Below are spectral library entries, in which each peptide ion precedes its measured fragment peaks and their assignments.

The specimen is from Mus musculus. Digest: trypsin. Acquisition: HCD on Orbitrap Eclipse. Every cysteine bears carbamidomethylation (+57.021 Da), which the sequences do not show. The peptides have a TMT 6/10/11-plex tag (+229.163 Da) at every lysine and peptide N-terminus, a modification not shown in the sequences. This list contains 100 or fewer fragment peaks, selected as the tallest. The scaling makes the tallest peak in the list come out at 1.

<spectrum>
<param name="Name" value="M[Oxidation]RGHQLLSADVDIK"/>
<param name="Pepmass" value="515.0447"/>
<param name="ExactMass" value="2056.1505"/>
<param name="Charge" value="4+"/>
<mz>110.071 156.102 159.076 173.150 181.575 183.113 187.108 188.160 201.123 215.103 230.170 248.181 273.212 274.103 285.820 305.193 309.687 314.183 318.201 323.685 324.201 331.254 332.198 340.711 345.197 359.249 364.197 373.716 374.232 375.272 376.276 382.230 384.216 386.260 387.714 396.227 405.716 414.229 415.298 419.713 427.286 428.226 430.259 438.772 444.256 452.277 452.769 461.283 469.308 470.771 476.255 484.768 488.357 489.359 495.314 500.798 509.311 526.328 527.313 535.309 538.830 541.310 543.822 552.827 570.828 574.348 575.821 579.341 584.826 586.376 588.346 596.859 604.386 609.867 620.345 635.394 636.854 637.347 645.359 645.859 663.388 677.858 685.481 703.454 727.387 752.906 774.420 784.906 791.446 876.535 904.529 978.511 1132.584 1133.584 1135.593 1136.592 1177.614 1290.708 1347.677 1350.688</mz>
<RelativeIntensity>0.023 0.013 0.018 0.012 0.014 0.014 0.075 0.014 0.125 0.031 0.190 0.028 0.013 0.030 0.027 0.024 0.015 0.031 0.024 0.013 0.022 0.034 0.065 0.033 0.028 0.025 0.059 0.020 0.031 0.037 1.000 0.088 0.016 0.012 0.105 0.229 0.014 0.034 0.016 0.048 0.016 0.196 0.021 0.189 0.050 0.020 0.240 0.016 0.015 0.076 0.020 0.135 0.014 0.382 0.082 0.020 0.191 0.014 0.022 0.021 0.031 0.070 0.125 0.124 0.015 0.029 0.065 0.023 0.052 0.037 0.058 0.016 0.290 0.035 0.016 0.015 0.019 0.035 0.017 0.550 0.034 0.143 0.044 0.012 0.012 0.069 0.016 0.012 0.034 0.020 0.022 0.013 0.018 0.042 0.030 0.033 0.021 0.013 0.012 0.012</RelativeIntensity>
<label>"immonium H" "" "" "" "" "" "" "" "" "" "tag ion" "" "" "int. SAD" "b5^3" "" "" "" "" "" "" "" "" "" "" "y1-NH3" "b4^2" "" "" "" "y1" "" "" "" "" "" "" "" "" "b5-NH3^2" "" "b5^2" "" "" "" "" "" "" "b2-CH4SO" "" "b6-NH3^2" "b6^2" "" "y2" "" "" "" "b3-CH4SO" "" "" "" "b7^2" "" "" "" "" "b8-H2O^2" "" "b8^2" "y3-H2O" "" "" "y3" "" "b9^2" "" "" "" "" "" "b4-CH4SO" "b10^2" "" "y4" "b4" "" "" "b12^2" "b5-CH4SO" "" "b6-CH4SO" "" "" "" "" "" "" "b10-CH4SO" "" ""</label>
</spectrum>
Probability: 0.99

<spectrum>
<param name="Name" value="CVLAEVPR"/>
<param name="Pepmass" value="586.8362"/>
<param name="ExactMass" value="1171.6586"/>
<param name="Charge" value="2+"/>
<mz>110.071 112.087 115.087 116.071 120.081 124.087 133.043 136.076 140.082 153.077 158.092 173.149 175.119 175.156 176.160 181.575 185.128 186.153 188.159 201.087 212.139 213.160 223.155 229.167 230.150 230.170 231.140 232.111 247.177 247.197 248.181 251.150 254.161 255.145 260.106 272.172 273.212 284.197 299.192 301.207 301.680 303.112 314.171 315.259 321.692 322.194 343.254 345.197 354.214 359.212 362.206 371.240 376.276 390.201 391.172 398.260 400.276 413.239 433.297 443.752 456.338 461.274 472.172 473.328 475.343 489.269 489.360 490.319 500.282 505.318 506.319 515.303 546.380 554.818 571.319 572.396 574.359 596.361 602.353 628.386 642.377 673.390 684.404 699.388 733.412 774.437 783.472 797.460 802.432 830.481 873.505 901.500 943.502 997.513 1000.520 1014.539 1014.607 1015.538 1017.548 1017.620</mz>
<RelativeIntensity>0.465 0.044 0.075 0.034 0.107 0.050 0.039 0.114 0.094 0.031 0.107 0.062 0.375 0.028 0.063 0.102 0.034 0.068 0.105 0.044 0.052 0.031 0.029 0.032 0.035 1.000 0.039 0.032 0.032 0.047 0.289 0.035 0.027 0.458 0.039 0.279 0.054 0.026 0.029 0.030 0.033 0.055 0.059 0.117 0.028 0.031 0.193 0.061 0.035 0.030 0.202 0.298 0.402 0.357 0.035 0.027 0.034 0.044 0.066 0.034 0.093 0.107 0.042 0.037 0.028 0.338 0.059 0.026 0.040 0.056 0.069 0.045 0.034 0.039 0.090 0.041 0.034 0.027 0.422 0.033 0.037 0.474 0.129 0.030 0.027 0.150 0.142 0.043 0.806 0.032 0.039 0.138 0.139 0.037 0.039 0.279 0.032 0.421 0.293 0.032</RelativeIntensity>
<label>"" "immonium R-NH3" "" "" "" "" "immonium C(cam)" "" "" "" "y1-NH3" "" "y1" "" "" "" "int. LA" "" "" "int. AE" "" "int. VL" "" "" "" "tag ion" "" "" "" "" "" "" "y2-H2O" "y2-NH3" "" "y2" "" "int. VLA" "" "" "" "" "int. LAE" "" "" "" "" "" "y3-NH3" "" "a1" "y3" "" "b1" "" "" "" "int. VLAE" "" "" "" "a2" "" "" "" "b2" "" "" "y4" "" "" "" "" "" "y5" "" "a3" "" "b3" "" "" "b4" "y6" "" "" "a5" "y7" "" "b5" "" "a6" "b6" "" "" "" "" "" "" "" ""</label>
</spectrum>
Probability: 0.99

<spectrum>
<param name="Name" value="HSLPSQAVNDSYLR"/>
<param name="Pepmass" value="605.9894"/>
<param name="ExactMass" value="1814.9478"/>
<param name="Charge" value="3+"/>
<mz>110.071 116.071 136.076 143.118 156.113 157.097 158.092 167.082 172.108 173.150 175.119 175.156 176.160 181.577 184.108 184.118 185.092 186.153 188.160 202.119 216.098 218.629 223.108 227.634 230.077 230.170 247.197 248.181 249.160 251.103 261.173 270.179 271.177 273.212 275.171 284.176 288.203 295.140 299.099 301.207 313.151 317.109 339.234 348.119 358.229 367.213 367.229 375.727 376.219 376.276 384.188 384.732 393.234 404.729 416.234 424.251 426.266 431.243 434.240 436.251 451.266 454.261 459.276 462.162 473.329 475.766 515.302 521.340 530.350 531.353 537.335 538.298 539.350 549.335 557.379 566.343 567.345 614.371 653.325 679.369 680.372 723.435 733.419 750.342 751.430 767.368 778.337 849.410 851.493 866.436 879.487 937.473 1048.506 1052.587 1053.587 1055.596 1056.594 1065.531 1135.540 1152.563</mz>
<RelativeIntensity>0.134 0.032 0.128 0.050 0.037 0.091 0.064 0.069 0.028 0.075 0.299 0.030 0.068 0.059 0.062 0.029 0.096 0.044 0.048 0.089 0.034 0.032 0.050 0.048 0.097 0.754 0.039 0.074 0.032 0.040 0.046 0.149 0.117 0.041 0.033 0.065 0.058 0.115 0.101 0.028 0.117 0.066 0.099 0.041 0.036 0.059 0.419 0.045 0.043 0.197 0.059 0.036 0.040 0.052 0.052 0.066 0.124 0.073 0.050 0.270 0.050 0.899 0.044 0.042 0.029 0.031 0.058 0.056 0.042 0.053 0.048 0.512 0.237 0.276 0.030 0.029 1.000 0.079 0.145 0.046 0.049 0.046 0.195 0.097 0.109 0.432 0.040 0.028 0.032 0.286 0.069 0.280 0.086 0.062 0.087 0.064 0.065 0.064 0.028 0.097</RelativeIntensity>
<label>"immonium H" "" "immonium Y" "" "" "int. PS-CO" "y1-NH3" "int. PS-H2O" "" "" "y1" "" "" "" "" "b1^2" "int. PS" "" "" "" "int. SQ" "b2-H2O^2" "int. SY-CO" "b2^2" "int. ND" "tag ion" "" "" "" "int. SY" "" "" "y2-NH3" "" "b3-H2O^2" "b3^2" "y2" "int. PSQ-H2O" "int. NDS-H2O" "" "int. PSQ" "int. NDS" "a1" "" "" "b5-H2O^2" "b1" "" "b5^2" "" "y6^2" "" "" "" "" "" "a2" "b6-H2O^2" "y3-NH3" "b2-H2O" "y3" "b2" "" "" "" "b7^2" "" "" "" "" "" "y4" "a3" "b3-H2O" "" "" "b3" "" "y5" "" "" "a5" "b5-H2O" "y6-NH3" "b5" "y6" "" "y7-NH3" "a6" "y7" "b6" "y8" "y9-NH3" "" "" "" "" "y9" "y10-NH3" "y10"</label>
</spectrum>
Probability: 0.99

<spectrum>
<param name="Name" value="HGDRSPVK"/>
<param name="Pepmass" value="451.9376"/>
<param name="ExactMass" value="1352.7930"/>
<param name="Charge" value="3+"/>
<mz>110.071 112.087 115.087 136.076 155.126 156.123 157.097 159.133 169.133 170.121 173.149 175.119 175.156 176.160 180.077 181.573 182.083 184.118 186.153 188.159 195.087 199.119 218.150 221.160 222.157 227.114 230.170 247.197 248.181 255.109 270.142 286.702 301.207 318.177 327.182 331.254 334.195 339.234 339.680 345.206 348.193 359.203 367.229 372.244 374.190 376.276 377.712 383.196 408.269 424.251 441.277 443.282 458.272 469.246 469.747 475.344 475.772 489.768 491.303 494.293 498.775 538.294 539.277 552.346 554.310 556.304 560.325 562.822 572.397 580.340 589.829 590.329 591.333 598.341 598.841 600.345 650.357 653.357 658.404 659.429 660.417 661.412 678.352 737.390 747.374 765.384 833.461 839.416 841.426 842.426 967.512 969.520 970.547 1020.522 1022.524 1026.542 1037.548 1039.546 1043.568 1045.562</mz>
<RelativeIntensity>0.470 0.051 0.047 0.048 0.039 0.035 0.030 0.035 0.084 0.044 0.087 0.030 0.036 0.068 0.050 0.029 0.048 0.092 0.081 0.085 0.043 0.044 0.030 0.038 0.034 0.038 1.000 0.034 0.109 0.029 0.062 0.062 0.036 0.035 0.034 0.030 0.077 0.104 0.163 0.038 0.174 0.067 0.182 0.066 0.035 0.839 0.119 0.051 0.145 0.062 0.038 0.155 0.032 0.030 0.037 0.294 0.042 0.033 0.039 0.094 0.114 0.095 0.275 0.069 0.029 0.134 0.055 0.067 0.406 0.196 0.045 0.050 0.053 0.110 0.185 0.178 0.042 0.035 0.038 0.155 0.035 0.043 0.094 0.065 0.069 0.100 0.036 0.029 0.029 0.042 0.032 0.036 0.054 0.040 0.040 0.046 0.104 0.136 0.153 0.153</RelativeIntensity>
<label>"immonium H" "immonium R-NH3" "" "" "" "" "" "" "" "" "" "" "" "" "" "" "" "b1^2" "" "" "" "" "" "" "" "" "tag ion" "" "" "" "b3^2" "y3^2" "" "" "" "" "" "a1" "b4-NH3^2" "" "b4^2" "" "b1" "" "" "y1" "" "b5-NH3^2" "y5^2" "b2" "" "" "" "" "" "y2" "" "b7^2" "" "y7^2" "" "" "b3" "" "" "" "" "" "y3" "" "" "" "" "" "" "" "" "" "" "y4" "" "" "b4-NH3" "" "" "b5-NH3" "" "" "" "" "" "" "y7-NH3" "" "" "" "" "" "" ""</label>
</spectrum>
Probability: 0.99

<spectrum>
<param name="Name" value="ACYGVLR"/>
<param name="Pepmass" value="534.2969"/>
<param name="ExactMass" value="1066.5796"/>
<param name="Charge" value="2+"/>
<mz>110.071 112.087 115.087 116.071 133.043 136.076 156.113 158.093 173.150 175.119 175.156 176.160 181.577 185.165 186.153 188.160 221.092 229.167 229.186 230.170 232.075 248.181 271.177 273.213 275.171 276.167 278.181 279.179 287.228 288.203 293.113 296.106 298.657 301.207 306.122 313.244 315.259 318.234 320.161 324.101 331.218 341.165 343.254 359.213 370.229 376.276 381.123 387.272 427.266 433.243 433.297 444.293 452.159 452.196 461.238 463.308 478.323 480.191 502.313 506.207 506.318 544.329 562.340 568.277 570.288 571.284 590.328 596.307 596.362 607.361 624.301 635.360 653.328 681.323 692.381 709.407 710.392 725.403 750.360 751.399 752.396 757.419 759.413 767.387 780.391 838.423 838.487 865.478 892.435 892.501 893.482 895.444 895.510 909.460 909.524 910.459 910.523 912.470 912.534 913.531</mz>
<RelativeIntensity>0.054 0.020 0.022 0.036 0.035 0.113 0.053 0.081 0.056 0.356 0.020 0.046 0.011 0.011 0.069 0.078 0.011 0.020 0.014 1.000 0.013 0.036 0.092 0.074 0.013 0.022 0.013 0.012 0.045 0.056 0.011 0.054 0.023 0.089 0.016 0.011 0.199 0.013 0.019 0.038 0.014 0.017 0.249 0.024 0.016 0.129 0.093 0.010 0.017 0.056 0.242 0.044 0.017 0.027 0.207 0.011 0.042 0.029 0.014 0.011 0.127 0.023 0.147 0.016 0.014 0.014 0.013 0.067 0.012 0.077 0.104 0.131 0.034 0.537 0.035 0.012 0.076 0.275 0.016 0.010 0.203 0.012 0.016 0.071 0.228 0.091 0.120 0.015 0.028 0.027 0.020 0.033 0.043 0.183 0.186 0.204 0.261 0.213 0.240 0.247</RelativeIntensity>
<label>"" "immonium R-NH3" "" "" "immonium C(cam)" "immonium Y" "" "y1-NH3" "" "y1" "" "" "" "" "" "" "" "" "" "tag ion" "" "" "y2-NH3" "a1" "" "" "" "" "" "y2" "" "" "" "b1" "" "" "" "" "int. YGV" "" "" "" "" "" "" "" "int. CYG" "y3" "y4-NH3" "a2" "" "y4" "" "" "b2" "" "" "int. CYGV" "" "" "" "" "" "" "" "" "y5-NH3" "a3" "" "y5" "b3" "" "a4" "b4" "" "" "" "" "y6-NH3" "" "a5" "" "" "y6" "b5" "" "" "a6" "" "" "b6" "" "" "" "" "" "" "" "" ""</label>
</spectrum>
Probability: 0.99